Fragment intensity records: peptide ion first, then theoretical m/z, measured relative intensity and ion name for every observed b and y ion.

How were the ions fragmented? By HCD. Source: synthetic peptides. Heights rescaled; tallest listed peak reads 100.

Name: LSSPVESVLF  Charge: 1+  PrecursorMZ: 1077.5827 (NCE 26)
(279.170 | 6) "y2"
(288.155 | 2) "b3"
(385.208 | 6) "b4"
(465.271 | 2) "y4"
(484.277 | 25) "b5"
(594.313 | 12) "y5"
(613.319 | 38) "b6"
(700.351 | 29) "b7"
(790.435 | 49) "y7"
(799.420 | 100) "b8"
(877.467 | 17) "y8"
(912.504 | 52) "b9"

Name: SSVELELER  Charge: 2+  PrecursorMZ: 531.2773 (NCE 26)
(175.071 | 22) "b2"
(175.119 | 7) "y1"
(274.140 | 11) "b3"
(304.162 | 8) "y2"
(330.190 | 1) "y5^2+"
(394.711 | 2) "y6^2+"
(403.182 | 17) "b4"
(417.246 | 18) "y3"
(444.245 | 22) "y7^2+"
(487.761 | 2) "y8^2+"
(516.266 | 4) "b5"
(546.288 | 44) "y4"
(645.309 | 2) "b6"
(659.372 | 76) "y5"
(788.415 | 100) "y6"
(887.483 | 34) "y7"
(974.515 | 2) "y8"

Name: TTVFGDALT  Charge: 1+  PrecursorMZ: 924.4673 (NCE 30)
(203.103 | 65) "b2"
(233.150 | 23) "y2"
(302.171 | 100) "b3"
(449.239 | 31) "b4"
(506.261 | 8) "b5"
(621.288 | 54) "b6"
(623.304 | 35) "y6"
(692.325 | 50) "b7"
(722.372 | 12) "y7"
(805.409 | 19) "b8"

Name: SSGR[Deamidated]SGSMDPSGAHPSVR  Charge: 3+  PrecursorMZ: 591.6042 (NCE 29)
(175.071 | 8) "b2"
(232.093 | 5) "b3"
(298.169 | 2) "y5^2+"
(389.178 | 5) "b4"
(405.714 | 2) "y8^2+"
(454.241 | 68) "y9^2+"
(458.272 | 23) "y4"
(511.754 | 17) "y10^2+"
(577.275 | 35) "y11^2+"
(595.331 | 9) "y5"
(620.791 | 16) "y12^2+"
(649.301 | 43) "y13^2+"
(666.368 | 1) "y6"
(692.817 | 100) "y14^2+"
(723.390 | 5) "y7"
(799.871 | 4) "y16^2+"
(810.422 | 5) "y8"
(907.474 | 26) "y9"
(1022.501 | 5) "y10"

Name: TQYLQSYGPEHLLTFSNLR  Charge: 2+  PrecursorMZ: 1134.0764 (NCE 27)
(175.119 | 28) "y1"
(230.114 | 57) "b2"
(288.203 | 8) "y2"
(393.177 | 64) "b3"
(402.246 | 13) "y3"
(489.278 | 24) "y4"
(506.261 | 27) "b4"
(634.320 | 10) "b5"
(636.346 | 22) "y5"
(692.373 | 8) "y12^2+"
(721.352 | 19) "b6"
(737.394 | 59) "y6"
(773.904 | 11) "y13^2+"
(817.420 | 23) "y14^2+"
(850.478 | 37) "y7"
(881.450 | 13) "y15^2+"
(937.992 | 24) "y16^2+"
(941.436 | 11) "b8"
(963.562 | 21) "y8"
(1019.523 | 51) "y17^2+"
(1100.621 | 29) "y9"
(1304.591 | 19) "b11"
(1326.716 | 46) "y11"
(1383.738 | 100) "y12"
(1417.675 | 11) "b12"
(1530.759 | 21) "b13"
(1546.801 | 37) "y13"
(1631.806 | 8) "b14"
(1633.833 | 51) "y14"
(1761.892 | 20) "y15"
(1874.976 | 8) "y16"

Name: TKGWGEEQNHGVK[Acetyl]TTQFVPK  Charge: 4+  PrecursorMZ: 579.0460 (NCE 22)
(147.113 | 10) "y1"
(230.150 | 10) "b2"
(244.166 | 100) "y2"
(330.161 | 5) "b6^2+"
(343.234 | 10) "y3"
(360.208 | 26) "y6^2+"
(410.732 | 7) "y7^2+"
(490.302 | 70) "y4"
(495.785 | 8) "y8^2+"
(498.576 | 49) "b13^3+"
(532.258 | 48) "b14^3+"
(565.941 | 11) "b15^3+"
(608.627 | 26) "b16^3+"
(618.361 | 94) "y5"
(657.650 | 38) "b17^3+"
(662.307 | 67) "b12^2+"
(690.673 | 11) "b18^3+"
(695.345 | 7) "y18^3+"
(719.409 | 51) "y6"
(747.360 | 58) "b13^2+"
(763.410 | 10) "y13^2+"
(797.884 | 44) "b14^2+"
(820.456 | 52) "y7"
(827.931 | 18) "y14^2+"
(848.408 | 8) "b15^2+"
(912.437 | 52) "b16^2+"
(985.971 | 37) "b17^2+"

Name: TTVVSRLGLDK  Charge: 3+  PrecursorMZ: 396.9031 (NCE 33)
(147.113 | 57) "y1"
(203.103 | 39) "b2"
(262.140 | 36) "y2"
(351.219 | 2) "y6^2+"
(375.224 | 4) "y3"
(394.735 | 31) "y7^2+"
(432.245 | 10) "y4"
(444.269 | 100) "y8^2+"
(493.803 | 59) "y9^2+"
(544.327 | 12) "y10^2+"
(545.329 | 8) "y5"
(701.430 | 4) "y6"
(788.462 | 59) "y7"
(887.531 | 47) "y8"
(986.599 | 1) "y9"

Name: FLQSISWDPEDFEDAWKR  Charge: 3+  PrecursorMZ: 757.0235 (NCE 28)
(175.119 | 8) "y1"
(261.160 | 27) "b2"
(303.214 | 3) "y2"
(389.218 | 18) "b3"
(476.250 | 12) "b4"
(489.293 | 4) "y3"
(533.751 | 4) "y8^2+"
(560.330 | 8) "y4"
(598.273 | 2) "y9^2+"
(646.799 | 100) "y10^2+"
(675.357 | 8) "y5"
(676.366 | 4) "b6"
(704.312 | 35) "y11^2+"
(797.352 | 26) "y12^2+"
(804.400 | 7) "y6"
(840.868 | 74) "y13^2+"
(897.410 | 23) "y14^2+"
(940.926 | 49) "y15^2+"
(951.468 | 12) "y7"
(1004.955 | 21) "y16^2+"
(1061.497 | 2) "y17^2+"
(1066.495 | 10) "y8"
(1195.538 | 3) "y9"
(1292.591 | 45) "y10"
(1407.618 | 13) "y11"
(1593.697 | 2) "y12"
(1594.706 | 2) "b13"
(1680.729 | 3) "y13"

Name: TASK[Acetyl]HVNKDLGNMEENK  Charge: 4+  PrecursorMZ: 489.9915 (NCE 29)
(147.113 | 16) "y1"
(173.092 | 17) "b2"
(261.156 | 24) "y2"
(325.644 | 8) "y5^2+"
(341.845 | 13) "b9^3+"
(390.198 | 26) "y3"
(454.751 | 6) "b8^2+"
(480.242 | 2) "b13^3+"
(512.265 | 100) "b9^2+"
(519.241 | 52) "y4"
(568.807 | 19) "b10^2+"
(597.317 | 19) "b11^2+"
(654.339 | 33) "b12^2+"
(908.495 | 4) "b8"

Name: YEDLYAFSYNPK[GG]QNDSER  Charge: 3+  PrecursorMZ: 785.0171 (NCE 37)
(175.119 | 25) "y1"
(293.113 | 42) "b2"
(304.162 | 5) "y2"
(391.194 | 56) "y3"
(408.140 | 87) "b3"
(495.734 | 5) "y7^2+"
(506.221 | 13) "y4"
(521.224 | 6) "b4"
(544.260 | 63) "y8^2+"
(601.281 | 3) "y9^2+"
(620.263 | 36) "y5"
(684.288 | 1) "b5"
(748.322 | 51) "y6"
(973.456 | 8) "y15^2+"
(990.460 | 20) "y7"
(1087.513 | 100) "y8"
(1201.556 | 30) "y9"
(1364.619 | 13) "y10"
(1451.651 | 19) "y11"
(1598.719 | 9) "y12"
(1669.756 | 4) "y13"

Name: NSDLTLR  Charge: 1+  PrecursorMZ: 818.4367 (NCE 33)
(175.119 | 45) "y1"
(202.082 | 20) "b2"
(288.203 | 7) "y2"
(317.109 | 25) "b3"
(389.251 | 5) "y3"
(430.193 | 12) "b4"
(502.335 | 100) "y4"
(531.241 | 12) "b5"
(617.362 | 6) "y5"
(644.325 | 3) "b6"
(704.394 | 2) "y6"